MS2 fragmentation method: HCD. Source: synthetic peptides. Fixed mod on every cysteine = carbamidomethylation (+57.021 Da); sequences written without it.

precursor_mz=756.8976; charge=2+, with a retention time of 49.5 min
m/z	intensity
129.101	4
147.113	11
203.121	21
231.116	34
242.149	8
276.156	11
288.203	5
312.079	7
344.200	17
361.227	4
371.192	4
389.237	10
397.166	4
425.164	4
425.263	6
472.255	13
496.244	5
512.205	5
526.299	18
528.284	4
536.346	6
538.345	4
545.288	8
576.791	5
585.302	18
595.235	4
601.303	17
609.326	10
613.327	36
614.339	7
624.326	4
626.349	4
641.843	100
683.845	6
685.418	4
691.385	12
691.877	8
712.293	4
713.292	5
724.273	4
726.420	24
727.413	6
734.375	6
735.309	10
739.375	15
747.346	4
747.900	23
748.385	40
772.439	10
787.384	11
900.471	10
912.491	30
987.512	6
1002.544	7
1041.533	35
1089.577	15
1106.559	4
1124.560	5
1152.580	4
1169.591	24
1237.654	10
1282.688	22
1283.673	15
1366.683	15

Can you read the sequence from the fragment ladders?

The precursor appears at m/z 756.8976 with charge 2+; its neutral mass is 1511.781 Da.

The y series goes from the C-terminus, and its starting value is water plus a proton (19.018):
y1 147.113: +128.095 = K
y2 276.156: +129.043 = E
y3 389.237: +113.081 = L/I
y4 526.299: +137.062 = H
y5 613.327: +87.028 = S
y6 726.420: +113.093 = L/I
y7 912.491: +186.071 = W
y8 1041.533: +129.042 = E
y9 1169.591: +128.058 = Q
y10 1282.688: +113.097 = L/I
Beyond the last y ion, up to the whole peptide (MH+): 230.10 = a gap that may be E + T, or M + V (this step gives no order)

b series, N-terminal end first, starting from the mass of a proton (1.007):
b2 231.116: +230.109 = a gap that may be E + T, or M + V (this step gives no order)
b3 344.200: +113.084 = L/I
b4 472.255: +128.055 = Q
b5 601.303: +129.048 = E
b6 787.384: +186.081 = W
b7 900.471: +113.087 = L/I
b8 987.512: +87.041 = S
b9 1124.560: +137.048 = H
b10 1237.654: +113.094 = L/I
b11 1366.683: +129.029 = E
Between the last b ion and the whole peptide (MH+ - H2O): 128.09 = K

Sequence with mass gaps: (230.109 Da)LQEWLSHLEK. L is written for L/I.

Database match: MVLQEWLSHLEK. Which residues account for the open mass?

230.109 Da is MV, whose residues add up to 230.109.
Whole peptide: calculated 1511.781 Da, measured 1511.781.

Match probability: 0.99
Assigned peaks:
y1-H2O 129.101
y1 147.113
a2 203.121
b2 231.116
internal LQ 242.149
y2 276.156
b3 344.200
internal LQE 371.192
y3 389.237
b4 472.255
y4 526.299
y9-NH3^2+ 576.791
y9^2+ 585.302
b5 601.303
y5 613.327
y10^2+ 641.843
b11^2+ 683.845
y11^2+ 691.385
y6 726.420
precursor-H2O^2+ 747.900
precursor-NH3^2+ 748.385
b6 787.384
b7 900.471
y7 912.491
b8 987.512
y8 1041.533
b9-H2O 1106.559
b9 1124.560
y9-NH3 1152.580
y9 1169.591
b10 1237.654
y10 1282.688
b11 1366.683